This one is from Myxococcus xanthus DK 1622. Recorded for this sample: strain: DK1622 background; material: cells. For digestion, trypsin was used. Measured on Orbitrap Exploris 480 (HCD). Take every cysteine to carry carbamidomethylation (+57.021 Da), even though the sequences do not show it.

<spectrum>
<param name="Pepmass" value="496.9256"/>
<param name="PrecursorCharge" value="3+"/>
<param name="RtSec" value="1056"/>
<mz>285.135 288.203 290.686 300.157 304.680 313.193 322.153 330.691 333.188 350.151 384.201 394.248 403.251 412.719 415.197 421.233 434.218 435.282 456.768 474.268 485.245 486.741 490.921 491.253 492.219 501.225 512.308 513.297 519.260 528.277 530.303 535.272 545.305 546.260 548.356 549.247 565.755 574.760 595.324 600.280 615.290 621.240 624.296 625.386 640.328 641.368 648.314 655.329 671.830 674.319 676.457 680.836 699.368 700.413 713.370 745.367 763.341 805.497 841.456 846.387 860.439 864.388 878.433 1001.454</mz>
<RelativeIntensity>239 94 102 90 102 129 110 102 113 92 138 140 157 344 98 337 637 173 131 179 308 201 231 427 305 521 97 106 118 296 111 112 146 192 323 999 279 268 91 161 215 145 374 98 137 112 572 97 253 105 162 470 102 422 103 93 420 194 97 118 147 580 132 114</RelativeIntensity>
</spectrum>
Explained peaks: y(4) = 434.218; y(5) +N(deam) = 549.247; y(6) +V = 648.314; y(7) +D = 763.341; y(8) +T = 864.388; y(9) +H = 1001.454; y(9)++ = 501.225; y(10)++ +F = 574.760; y(11)++ +V = 624.296; y(12)++ +L = 680.836; b(5) = 625.386; b(5)++ = 313.193; b(7) +TD = 841.456; b(7)++ = 421.233; b(9)++ +VN(deam) = 528.277; y(8)-H2O = 846.387; y(9)-H2O++ = 492.219; y(10)-H2O++ = 565.755; y(11)-H2O++ = 615.290; y(12)-H2O++ = 671.830; b(5)-NH3++ = 304.680; b(7)-NH3++ = 412.719; parent-H2O+++ = 490.921; parent-NH3+++ = 491.253; int FH = 285.135; int VFH = 384.201
Rank 1: KLVFHTDVN(deam)GAMR
Chance of being right: 0.99
Close rivals: n/a
Mass error: -0.3 ppm
Intensity explained: 61%
Backbone bonds with an ion: 9 of 12
Organism: Myxococcus xanthus
Neutral mass: 1487.755 Da